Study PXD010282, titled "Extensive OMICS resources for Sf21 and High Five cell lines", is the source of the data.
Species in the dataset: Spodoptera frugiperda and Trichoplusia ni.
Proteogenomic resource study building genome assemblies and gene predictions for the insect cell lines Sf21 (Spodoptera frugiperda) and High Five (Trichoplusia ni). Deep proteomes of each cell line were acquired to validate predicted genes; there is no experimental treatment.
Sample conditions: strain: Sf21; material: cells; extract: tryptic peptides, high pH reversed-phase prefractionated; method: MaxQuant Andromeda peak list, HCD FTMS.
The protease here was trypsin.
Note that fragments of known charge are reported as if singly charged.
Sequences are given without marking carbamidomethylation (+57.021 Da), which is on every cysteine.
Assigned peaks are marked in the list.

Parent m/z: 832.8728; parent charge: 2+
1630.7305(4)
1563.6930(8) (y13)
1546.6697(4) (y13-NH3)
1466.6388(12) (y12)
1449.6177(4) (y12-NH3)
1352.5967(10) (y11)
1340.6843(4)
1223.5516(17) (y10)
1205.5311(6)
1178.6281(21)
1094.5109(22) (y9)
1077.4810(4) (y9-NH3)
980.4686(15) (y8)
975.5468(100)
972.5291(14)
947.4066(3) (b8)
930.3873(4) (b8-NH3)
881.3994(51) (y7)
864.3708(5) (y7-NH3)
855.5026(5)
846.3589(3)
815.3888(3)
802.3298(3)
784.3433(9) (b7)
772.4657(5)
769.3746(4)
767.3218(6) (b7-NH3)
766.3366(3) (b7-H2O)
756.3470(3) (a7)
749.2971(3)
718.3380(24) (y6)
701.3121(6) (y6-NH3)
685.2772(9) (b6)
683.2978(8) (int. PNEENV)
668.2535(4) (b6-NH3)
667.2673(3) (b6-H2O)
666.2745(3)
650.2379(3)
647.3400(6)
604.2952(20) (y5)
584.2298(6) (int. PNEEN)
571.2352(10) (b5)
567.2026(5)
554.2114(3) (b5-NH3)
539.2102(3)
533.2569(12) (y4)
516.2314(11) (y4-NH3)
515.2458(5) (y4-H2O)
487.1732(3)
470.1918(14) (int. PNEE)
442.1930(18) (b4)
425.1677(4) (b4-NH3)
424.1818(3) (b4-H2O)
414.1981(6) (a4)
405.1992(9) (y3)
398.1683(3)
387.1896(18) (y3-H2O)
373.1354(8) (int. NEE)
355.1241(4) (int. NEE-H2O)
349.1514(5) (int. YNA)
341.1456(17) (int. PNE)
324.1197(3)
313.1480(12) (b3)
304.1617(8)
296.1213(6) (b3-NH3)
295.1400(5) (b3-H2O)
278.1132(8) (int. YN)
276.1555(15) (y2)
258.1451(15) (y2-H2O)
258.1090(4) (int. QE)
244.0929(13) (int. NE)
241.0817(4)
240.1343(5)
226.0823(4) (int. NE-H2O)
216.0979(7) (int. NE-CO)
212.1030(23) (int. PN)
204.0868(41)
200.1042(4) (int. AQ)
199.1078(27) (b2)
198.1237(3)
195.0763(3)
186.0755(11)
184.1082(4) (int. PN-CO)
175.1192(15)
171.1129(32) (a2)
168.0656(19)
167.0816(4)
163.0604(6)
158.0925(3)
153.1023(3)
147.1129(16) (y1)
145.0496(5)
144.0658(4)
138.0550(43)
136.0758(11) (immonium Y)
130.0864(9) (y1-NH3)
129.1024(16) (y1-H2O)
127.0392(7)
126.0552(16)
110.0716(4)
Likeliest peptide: TPNEENVYNAQEEK, 99%
Modified residues: none | Chemical formula: C69H105N19O29 | Precursor mass error: -0.9 ppm | Share of listed intensity explained: 61% | Cleavages seen: 13 of 13